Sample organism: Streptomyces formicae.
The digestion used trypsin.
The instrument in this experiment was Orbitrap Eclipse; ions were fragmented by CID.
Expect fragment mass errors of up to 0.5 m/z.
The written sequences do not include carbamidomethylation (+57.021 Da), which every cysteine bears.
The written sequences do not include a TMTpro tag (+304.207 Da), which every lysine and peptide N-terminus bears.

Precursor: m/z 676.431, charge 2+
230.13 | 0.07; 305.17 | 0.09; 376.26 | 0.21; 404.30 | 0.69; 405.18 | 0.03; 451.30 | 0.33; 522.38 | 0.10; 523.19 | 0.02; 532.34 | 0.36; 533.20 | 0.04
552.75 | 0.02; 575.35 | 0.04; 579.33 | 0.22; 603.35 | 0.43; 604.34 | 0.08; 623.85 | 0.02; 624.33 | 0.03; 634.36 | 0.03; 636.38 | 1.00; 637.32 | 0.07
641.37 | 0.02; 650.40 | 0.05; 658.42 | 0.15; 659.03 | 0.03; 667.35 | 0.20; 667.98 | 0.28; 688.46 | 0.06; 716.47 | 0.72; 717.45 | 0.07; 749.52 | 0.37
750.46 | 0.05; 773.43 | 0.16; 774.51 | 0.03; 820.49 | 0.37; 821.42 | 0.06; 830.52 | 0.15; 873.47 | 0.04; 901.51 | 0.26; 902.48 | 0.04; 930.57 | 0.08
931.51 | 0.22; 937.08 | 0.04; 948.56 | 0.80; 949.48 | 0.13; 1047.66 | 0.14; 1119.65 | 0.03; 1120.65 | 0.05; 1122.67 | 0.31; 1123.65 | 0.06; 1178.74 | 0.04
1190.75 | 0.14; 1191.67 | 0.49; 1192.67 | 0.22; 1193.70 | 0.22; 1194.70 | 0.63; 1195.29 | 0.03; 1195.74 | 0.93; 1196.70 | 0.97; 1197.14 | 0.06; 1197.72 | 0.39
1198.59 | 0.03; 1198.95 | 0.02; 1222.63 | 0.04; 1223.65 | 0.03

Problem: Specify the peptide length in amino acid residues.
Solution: 8 residues in total.

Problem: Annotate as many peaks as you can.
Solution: 451.30 (y1 +K) | 522.38 (y2 +A) | 579.33 (y3 +G) | 636.38 (y4 +G) | 749.52 (y5 +L) | 820.49 (y6 +A) | 948.56 (y7 +Q) | 404.30 (b1 +V) | 532.34 (b2 +Q) | 603.35 (b3 +A) | 716.47 (b4 +L) | 773.43 (b5 +G) | 830.52 (b6 +G) | 901.51 (b7 +A) | 930.57 (y7-H2O) | 931.51 (y7-NH3) | 376.26 (a1) | 575.35 (a3) | 688.46 (a4) | 873.47 (a7) | 667.35 (precursor-H2O^2) | 405.18 (b1 M+1) | 523.19 (y2 M+1) | 533.20 (b2 M+1) | 604.34 (b3 M+1) | 637.32 (y4 M+1) | 717.45 (b4 M+1) | 750.46 (y5 M+1) | 774.51 (b5 M+1) | 821.42 (y6 M+1) | 902.48 (b7 M+1) | 949.48 (y7 M+1)

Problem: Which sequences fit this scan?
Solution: VQALGGAK
Confidence: confident, 99%

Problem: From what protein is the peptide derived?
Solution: methylmalonate-semialdehyde dehydrogenase (CoA acylating) (KY5_2882c, A0A291Q7Y1), residues 245 to 252 (other genes whose proteins hold it: 1).

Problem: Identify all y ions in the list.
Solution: y1, y2, y3, y4, y5, y6 and y7.

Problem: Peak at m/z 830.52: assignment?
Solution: The ion b6 gives the peak at m/z 830.52; it corresponds to the first 6 residues (VQALGG), charge 1+.